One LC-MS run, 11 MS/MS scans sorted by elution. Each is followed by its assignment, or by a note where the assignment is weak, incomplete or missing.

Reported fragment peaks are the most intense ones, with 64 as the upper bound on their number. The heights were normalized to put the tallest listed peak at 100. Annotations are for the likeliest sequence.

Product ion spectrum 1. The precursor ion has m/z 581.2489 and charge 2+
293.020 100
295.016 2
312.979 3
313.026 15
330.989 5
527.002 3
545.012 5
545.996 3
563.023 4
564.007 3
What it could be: no confident match

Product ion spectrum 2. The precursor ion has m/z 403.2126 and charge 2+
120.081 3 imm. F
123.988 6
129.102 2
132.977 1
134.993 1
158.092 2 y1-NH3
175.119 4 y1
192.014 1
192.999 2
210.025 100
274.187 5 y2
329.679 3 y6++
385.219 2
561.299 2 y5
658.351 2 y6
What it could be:
1. FPESAVR, likely

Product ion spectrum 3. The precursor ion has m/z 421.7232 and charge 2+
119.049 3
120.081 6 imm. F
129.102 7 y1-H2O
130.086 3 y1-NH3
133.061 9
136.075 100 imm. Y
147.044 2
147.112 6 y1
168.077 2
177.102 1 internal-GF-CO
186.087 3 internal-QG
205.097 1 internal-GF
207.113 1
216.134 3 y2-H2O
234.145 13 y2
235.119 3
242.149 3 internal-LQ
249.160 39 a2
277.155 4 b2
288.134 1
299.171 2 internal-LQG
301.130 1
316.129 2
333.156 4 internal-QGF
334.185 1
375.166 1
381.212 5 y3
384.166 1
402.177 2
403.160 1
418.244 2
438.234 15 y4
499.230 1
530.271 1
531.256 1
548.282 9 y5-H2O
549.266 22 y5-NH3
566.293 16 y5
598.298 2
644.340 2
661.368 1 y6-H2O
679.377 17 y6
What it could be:
1. YLQGFSK, confident
Matched intensity: 88%

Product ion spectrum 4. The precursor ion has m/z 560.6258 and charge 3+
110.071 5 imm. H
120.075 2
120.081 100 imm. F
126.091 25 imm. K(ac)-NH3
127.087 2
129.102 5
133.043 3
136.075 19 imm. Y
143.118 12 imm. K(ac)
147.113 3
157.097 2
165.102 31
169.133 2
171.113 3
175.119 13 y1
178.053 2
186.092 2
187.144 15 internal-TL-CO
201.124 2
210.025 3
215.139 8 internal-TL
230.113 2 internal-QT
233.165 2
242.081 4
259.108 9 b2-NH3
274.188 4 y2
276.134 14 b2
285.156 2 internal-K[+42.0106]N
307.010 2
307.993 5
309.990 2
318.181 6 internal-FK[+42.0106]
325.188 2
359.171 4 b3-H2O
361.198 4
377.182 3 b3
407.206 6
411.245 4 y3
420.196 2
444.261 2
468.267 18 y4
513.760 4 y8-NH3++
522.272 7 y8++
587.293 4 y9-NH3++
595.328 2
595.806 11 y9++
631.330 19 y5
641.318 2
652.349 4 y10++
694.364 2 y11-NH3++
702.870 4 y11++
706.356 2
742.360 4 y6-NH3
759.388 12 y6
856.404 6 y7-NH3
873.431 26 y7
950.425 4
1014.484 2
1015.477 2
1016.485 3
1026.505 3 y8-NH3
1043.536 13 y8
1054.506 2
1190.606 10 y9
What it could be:
1. FQTLFK[+42.0106]NQYGHVR, probable
Matched intensity: 78%

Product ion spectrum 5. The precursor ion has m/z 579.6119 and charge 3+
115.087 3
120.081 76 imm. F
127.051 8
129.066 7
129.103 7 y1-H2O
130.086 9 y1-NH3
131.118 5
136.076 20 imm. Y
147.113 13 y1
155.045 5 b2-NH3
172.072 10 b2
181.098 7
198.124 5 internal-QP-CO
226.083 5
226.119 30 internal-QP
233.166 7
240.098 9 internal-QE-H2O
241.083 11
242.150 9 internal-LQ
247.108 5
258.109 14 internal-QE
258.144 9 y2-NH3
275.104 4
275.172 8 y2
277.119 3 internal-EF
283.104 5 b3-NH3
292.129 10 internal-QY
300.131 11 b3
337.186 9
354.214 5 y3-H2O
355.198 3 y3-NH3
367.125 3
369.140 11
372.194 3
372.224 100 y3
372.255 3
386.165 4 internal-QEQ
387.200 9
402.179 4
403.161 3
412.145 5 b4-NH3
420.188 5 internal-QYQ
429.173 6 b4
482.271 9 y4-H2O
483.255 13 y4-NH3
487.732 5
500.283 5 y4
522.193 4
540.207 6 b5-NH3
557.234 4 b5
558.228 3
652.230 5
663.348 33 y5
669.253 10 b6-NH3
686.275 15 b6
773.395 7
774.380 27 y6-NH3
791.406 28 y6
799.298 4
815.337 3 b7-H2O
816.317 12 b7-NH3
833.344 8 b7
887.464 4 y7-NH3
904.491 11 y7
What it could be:
1. GNQEQEFLQYQPQK, confident
Matched intensity: 81%

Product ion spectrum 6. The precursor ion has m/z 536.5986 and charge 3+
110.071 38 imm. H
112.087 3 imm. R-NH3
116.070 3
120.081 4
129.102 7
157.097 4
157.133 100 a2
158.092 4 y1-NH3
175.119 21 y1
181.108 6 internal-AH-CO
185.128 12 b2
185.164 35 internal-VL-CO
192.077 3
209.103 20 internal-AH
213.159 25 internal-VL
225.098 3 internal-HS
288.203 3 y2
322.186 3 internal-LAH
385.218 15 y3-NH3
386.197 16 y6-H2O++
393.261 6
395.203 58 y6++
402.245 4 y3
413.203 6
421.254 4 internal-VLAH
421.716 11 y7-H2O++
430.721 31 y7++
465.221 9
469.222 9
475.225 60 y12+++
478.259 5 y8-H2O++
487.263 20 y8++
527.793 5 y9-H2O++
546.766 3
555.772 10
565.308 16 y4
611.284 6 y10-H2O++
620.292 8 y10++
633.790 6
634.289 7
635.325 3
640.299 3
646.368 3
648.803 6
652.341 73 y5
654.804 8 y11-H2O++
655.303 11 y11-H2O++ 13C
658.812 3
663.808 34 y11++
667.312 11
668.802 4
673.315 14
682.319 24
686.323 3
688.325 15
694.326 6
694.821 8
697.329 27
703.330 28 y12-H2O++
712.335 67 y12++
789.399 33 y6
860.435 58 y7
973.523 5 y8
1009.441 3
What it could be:
1. AIPSEVLAHSYNLR, carrying a calcium ion in place of two protons (+37.947 Da) at an undetermined site, probable

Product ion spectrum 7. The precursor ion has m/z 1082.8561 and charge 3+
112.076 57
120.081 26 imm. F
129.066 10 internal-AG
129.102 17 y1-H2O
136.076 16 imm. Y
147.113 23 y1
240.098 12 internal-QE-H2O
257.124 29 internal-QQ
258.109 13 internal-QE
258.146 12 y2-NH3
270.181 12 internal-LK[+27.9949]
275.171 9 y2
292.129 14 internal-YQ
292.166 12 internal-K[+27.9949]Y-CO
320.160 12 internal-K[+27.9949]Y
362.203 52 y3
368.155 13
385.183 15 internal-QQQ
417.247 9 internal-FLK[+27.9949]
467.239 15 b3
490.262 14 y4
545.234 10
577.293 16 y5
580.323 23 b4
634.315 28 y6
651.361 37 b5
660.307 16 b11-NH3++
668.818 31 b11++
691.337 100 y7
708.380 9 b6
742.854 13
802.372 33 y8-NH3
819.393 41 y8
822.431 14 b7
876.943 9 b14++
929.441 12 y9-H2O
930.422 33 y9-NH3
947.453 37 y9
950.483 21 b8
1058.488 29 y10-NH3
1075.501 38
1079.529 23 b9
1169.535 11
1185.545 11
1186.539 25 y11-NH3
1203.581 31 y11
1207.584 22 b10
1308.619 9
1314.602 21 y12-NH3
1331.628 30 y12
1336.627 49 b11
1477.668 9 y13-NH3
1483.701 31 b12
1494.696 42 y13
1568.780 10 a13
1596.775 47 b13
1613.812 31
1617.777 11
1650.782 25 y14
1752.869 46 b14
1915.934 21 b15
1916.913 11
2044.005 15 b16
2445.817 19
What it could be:
1. RFYLAGNQEQEFLK[+27.9949]YQQQQQGGSQSQK, probable
Matched intensity: 84%

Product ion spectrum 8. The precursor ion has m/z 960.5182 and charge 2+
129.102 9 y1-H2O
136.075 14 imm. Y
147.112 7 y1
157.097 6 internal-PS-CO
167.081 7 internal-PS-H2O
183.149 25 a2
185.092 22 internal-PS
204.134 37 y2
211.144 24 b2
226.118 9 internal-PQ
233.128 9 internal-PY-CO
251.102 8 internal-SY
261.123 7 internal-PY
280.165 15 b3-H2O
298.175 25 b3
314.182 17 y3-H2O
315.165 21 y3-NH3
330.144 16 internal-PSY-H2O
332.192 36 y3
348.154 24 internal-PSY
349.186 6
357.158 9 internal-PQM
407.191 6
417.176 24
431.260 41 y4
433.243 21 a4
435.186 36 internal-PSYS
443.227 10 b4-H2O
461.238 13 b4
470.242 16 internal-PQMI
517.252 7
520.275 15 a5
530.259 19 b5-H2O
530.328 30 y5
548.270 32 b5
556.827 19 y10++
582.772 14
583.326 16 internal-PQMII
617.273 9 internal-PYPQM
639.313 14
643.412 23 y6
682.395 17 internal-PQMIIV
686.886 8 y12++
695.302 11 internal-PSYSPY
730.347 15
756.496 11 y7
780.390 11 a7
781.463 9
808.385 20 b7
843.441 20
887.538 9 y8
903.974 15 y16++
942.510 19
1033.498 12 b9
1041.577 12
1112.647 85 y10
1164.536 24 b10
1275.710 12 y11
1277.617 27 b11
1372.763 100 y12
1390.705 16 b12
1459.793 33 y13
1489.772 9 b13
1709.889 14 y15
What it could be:
1. LPSYSPYPQMIIVVQGK, confident
Matched intensity: 88%

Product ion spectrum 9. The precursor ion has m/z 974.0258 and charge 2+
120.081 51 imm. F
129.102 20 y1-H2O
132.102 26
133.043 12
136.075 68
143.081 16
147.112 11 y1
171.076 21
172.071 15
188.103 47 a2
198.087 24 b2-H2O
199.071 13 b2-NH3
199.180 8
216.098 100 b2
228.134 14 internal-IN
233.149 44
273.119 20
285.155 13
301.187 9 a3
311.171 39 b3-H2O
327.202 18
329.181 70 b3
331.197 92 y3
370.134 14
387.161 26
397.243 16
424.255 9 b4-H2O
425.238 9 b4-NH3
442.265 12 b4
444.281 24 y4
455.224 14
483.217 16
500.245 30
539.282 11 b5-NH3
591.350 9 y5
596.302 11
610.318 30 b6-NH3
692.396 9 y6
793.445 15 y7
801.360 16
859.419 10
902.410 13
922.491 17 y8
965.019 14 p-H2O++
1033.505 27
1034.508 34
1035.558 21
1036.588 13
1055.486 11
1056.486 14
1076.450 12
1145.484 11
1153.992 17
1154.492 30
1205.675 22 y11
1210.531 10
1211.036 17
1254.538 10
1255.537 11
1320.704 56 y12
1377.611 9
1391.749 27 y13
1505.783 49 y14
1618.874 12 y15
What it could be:
1. QSLINAN[+0.9840]GIIETTFLPSK, confident
Matched intensity: 55%

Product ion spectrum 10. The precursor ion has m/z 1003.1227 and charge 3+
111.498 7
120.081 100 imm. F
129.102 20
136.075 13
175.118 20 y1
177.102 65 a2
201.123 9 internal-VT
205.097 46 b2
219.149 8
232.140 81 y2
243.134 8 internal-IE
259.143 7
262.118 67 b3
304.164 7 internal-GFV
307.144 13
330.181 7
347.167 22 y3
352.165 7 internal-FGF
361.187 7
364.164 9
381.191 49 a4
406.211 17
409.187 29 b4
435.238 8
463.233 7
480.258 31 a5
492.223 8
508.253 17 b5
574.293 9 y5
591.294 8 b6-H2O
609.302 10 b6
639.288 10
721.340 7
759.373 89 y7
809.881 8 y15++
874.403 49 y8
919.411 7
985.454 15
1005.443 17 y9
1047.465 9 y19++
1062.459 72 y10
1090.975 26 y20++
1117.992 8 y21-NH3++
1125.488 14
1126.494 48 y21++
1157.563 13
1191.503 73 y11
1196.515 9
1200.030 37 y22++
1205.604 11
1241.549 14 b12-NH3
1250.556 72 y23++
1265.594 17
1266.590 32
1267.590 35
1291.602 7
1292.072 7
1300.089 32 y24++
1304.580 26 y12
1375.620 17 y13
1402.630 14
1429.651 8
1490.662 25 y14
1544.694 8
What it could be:
1. GFGFVTFASEQSMKDAIEGMN[+0.9840]GQNLDGR, confident
Matched intensity: 78%

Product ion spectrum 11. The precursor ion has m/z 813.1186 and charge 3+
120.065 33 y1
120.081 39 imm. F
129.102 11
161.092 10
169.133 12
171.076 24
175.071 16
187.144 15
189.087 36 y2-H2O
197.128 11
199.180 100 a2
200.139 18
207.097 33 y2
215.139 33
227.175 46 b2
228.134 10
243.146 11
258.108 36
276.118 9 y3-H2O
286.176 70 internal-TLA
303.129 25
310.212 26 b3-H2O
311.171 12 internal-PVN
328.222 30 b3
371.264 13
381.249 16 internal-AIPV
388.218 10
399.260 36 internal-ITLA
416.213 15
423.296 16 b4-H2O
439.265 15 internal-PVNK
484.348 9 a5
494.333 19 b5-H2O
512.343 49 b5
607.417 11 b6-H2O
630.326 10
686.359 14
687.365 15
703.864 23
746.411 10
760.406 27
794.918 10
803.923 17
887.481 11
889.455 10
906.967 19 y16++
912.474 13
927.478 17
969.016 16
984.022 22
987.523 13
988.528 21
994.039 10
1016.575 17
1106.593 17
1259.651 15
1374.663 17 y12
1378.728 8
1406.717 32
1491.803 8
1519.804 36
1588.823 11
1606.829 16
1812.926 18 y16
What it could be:
1. LITLAIPVNKPGRFESFFLSST, probable
Matched intensity: 49%

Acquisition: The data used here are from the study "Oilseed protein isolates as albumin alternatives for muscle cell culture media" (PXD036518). Conditions of this sample: organism: Glycine max; material: soybean protein isolate; extract: alkaline extraction, acid precipitation, soluble at pH 7.2, ultrafiltration 3 kDa. Cleavage enzyme: trypsin. Setup: Orbitrap Exploris 480, HCD.